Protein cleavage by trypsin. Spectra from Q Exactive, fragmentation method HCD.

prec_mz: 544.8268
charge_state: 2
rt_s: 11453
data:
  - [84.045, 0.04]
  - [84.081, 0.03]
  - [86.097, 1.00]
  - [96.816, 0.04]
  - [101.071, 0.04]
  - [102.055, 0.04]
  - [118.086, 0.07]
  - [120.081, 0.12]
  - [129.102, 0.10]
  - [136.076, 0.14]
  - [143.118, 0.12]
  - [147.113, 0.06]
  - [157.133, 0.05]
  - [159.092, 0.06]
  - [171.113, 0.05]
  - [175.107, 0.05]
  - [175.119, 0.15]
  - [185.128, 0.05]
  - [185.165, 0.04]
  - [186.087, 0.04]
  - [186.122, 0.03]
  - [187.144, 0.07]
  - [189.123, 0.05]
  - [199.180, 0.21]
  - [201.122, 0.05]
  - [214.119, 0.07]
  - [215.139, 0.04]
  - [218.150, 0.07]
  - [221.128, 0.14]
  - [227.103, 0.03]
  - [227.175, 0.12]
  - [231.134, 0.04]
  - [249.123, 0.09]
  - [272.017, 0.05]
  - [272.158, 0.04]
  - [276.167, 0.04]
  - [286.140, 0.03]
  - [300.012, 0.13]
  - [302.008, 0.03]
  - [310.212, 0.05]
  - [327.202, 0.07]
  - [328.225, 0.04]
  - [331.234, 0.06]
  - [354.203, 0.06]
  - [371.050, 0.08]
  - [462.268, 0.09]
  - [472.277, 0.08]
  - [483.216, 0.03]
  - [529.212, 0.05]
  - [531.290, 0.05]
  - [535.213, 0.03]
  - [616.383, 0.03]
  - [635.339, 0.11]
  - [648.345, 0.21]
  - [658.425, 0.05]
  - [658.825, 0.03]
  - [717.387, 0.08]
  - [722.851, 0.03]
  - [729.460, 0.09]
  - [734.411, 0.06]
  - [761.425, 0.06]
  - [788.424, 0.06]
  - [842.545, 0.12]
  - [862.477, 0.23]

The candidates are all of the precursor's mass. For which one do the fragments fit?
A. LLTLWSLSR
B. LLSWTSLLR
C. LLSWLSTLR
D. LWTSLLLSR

Answer: A

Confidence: very strong
Fragment ions:
mz,ion
86.097,imm(L/I)
159.092,imm(W)
175.119,y1
187.144,internal LT-CO
199.180,a2
201.122,internal SL
215.139,internal LT
227.175,b2
310.212,b3-H2O
328.225,b3
462.268,y4
648.345,y5
761.425,y6
862.477,y7